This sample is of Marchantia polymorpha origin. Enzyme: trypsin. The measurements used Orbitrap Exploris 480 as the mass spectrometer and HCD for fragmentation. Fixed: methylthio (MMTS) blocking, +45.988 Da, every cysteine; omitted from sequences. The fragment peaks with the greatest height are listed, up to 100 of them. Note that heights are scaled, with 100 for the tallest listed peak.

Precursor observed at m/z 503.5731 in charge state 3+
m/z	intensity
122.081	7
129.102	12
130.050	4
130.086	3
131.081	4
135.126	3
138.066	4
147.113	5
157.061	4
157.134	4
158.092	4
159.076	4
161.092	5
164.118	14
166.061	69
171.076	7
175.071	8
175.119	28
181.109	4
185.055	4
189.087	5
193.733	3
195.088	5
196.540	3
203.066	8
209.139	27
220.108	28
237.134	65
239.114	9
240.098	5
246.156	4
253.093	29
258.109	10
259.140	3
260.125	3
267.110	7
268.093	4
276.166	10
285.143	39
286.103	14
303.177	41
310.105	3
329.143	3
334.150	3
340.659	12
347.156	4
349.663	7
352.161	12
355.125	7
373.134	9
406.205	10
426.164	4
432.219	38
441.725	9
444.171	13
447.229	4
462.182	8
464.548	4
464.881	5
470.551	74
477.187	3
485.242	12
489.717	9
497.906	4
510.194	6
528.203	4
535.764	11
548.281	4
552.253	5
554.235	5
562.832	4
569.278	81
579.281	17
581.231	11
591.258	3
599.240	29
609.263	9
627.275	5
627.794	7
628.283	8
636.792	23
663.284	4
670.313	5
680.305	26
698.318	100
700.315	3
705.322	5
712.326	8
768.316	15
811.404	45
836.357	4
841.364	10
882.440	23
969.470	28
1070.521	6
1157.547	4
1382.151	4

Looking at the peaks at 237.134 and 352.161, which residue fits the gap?
Spacing 115.027 -> aspartate (D), residue mass 115.027.

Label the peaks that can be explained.
* 175.12 = y1 +R
* 303.18 = y2 +Q
* 432.22 = y3 +E
* 569.28 = y4 +H
* 285.14 = y4++
* 882.44 = y7 +AIE
* 441.73 = y7++
* 969.47 = y8 +S
* 485.24 = y8++
* 1070.52 = y9 +T
* 535.76 = y9++
* 1157.55 = y10 +S
* 579.28 = y10++
* 636.79 = y11++ +D
* 705.32 = y12++ +H
* 470.55 = y12+++
* 237.13 = b2 +VH
* 352.16 = b3 +D
* 627.28 = b6 +STS
* 349.66 = b7++ +A
* 406.21 = b8++ +I
* 158.09 = y1-NH3
* 552.25 = y4-NH3
* 627.79 = y11-H2O++
* 628.28 = y11-NH3++
* 334.15 = b3-H2O
* 609.26 = b6-H2O
* 680.31 = b7-H2O
* 209.14 = a2
* 131.08 = internal SA-CO
* 159.08 = internal SA
* 161.09 = internal ST-CO
* 171.08 = internal ST-H2O
* 175.07 = internal DS-CO
* 185.06 = internal DS-H2O
* 189.09 = internal ST
* 203.07 = internal DS
* 239.11 = internal EH-CO
* 240.10 = internal EQ-H2O
* 253.09 = internal HD
* 258.11 = internal EQ
* 260.13 = internal TSA
* 267.11 = internal EH
* 347.16 = internal STSA

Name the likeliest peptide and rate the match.
VHDSTSAIEHEQR
Confidence: secure